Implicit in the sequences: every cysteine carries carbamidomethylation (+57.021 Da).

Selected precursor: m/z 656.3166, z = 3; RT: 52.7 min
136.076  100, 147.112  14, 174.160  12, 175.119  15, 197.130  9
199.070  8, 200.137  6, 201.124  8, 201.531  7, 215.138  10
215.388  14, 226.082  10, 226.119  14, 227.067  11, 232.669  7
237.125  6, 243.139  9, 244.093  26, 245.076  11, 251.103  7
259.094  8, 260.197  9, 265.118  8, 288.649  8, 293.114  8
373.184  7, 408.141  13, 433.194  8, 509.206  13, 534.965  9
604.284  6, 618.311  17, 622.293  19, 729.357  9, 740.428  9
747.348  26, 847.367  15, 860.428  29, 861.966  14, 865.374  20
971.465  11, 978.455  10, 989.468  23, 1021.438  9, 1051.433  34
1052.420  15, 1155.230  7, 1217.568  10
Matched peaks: 147.112 [y1]; 260.197 [y2]; 433.194 [b7^2]; 509.206 [b4]; 604.284 [b5-H2O]; 618.311 [y5]; 622.293 [b5]; 747.348 [y6]; 847.367 [b7-H2O]; 860.428 [y7]; 865.374 [b7]; 971.465 [y8-H2O]; 978.455 [b8]; 989.468 [y8]; 1217.568 [y10]
Match: EHQNIQDLEIENEDLK
Posterior probability: 0.99
Other candidates: none
Theoretical neutral mass: 1965.9280 Da; Backbone bonds with an ion: 10 of 15; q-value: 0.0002; Protein: Uveal autoantigen with coiled-coil domains and ankyrin repeats (UACA, Q9BZF9); Residues: 292-307; Organism: Homo sapiens; Stretches of unproven order: E1-N4, N12-D14

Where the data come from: Sample from Homo sapiens. Experimental condition: strain: Saos-2; material: cells; extract: co-immunoprecipitate. The digesting enzyme was trypsin. Which instrument and fragmentation? Q Exactive HF and HCD.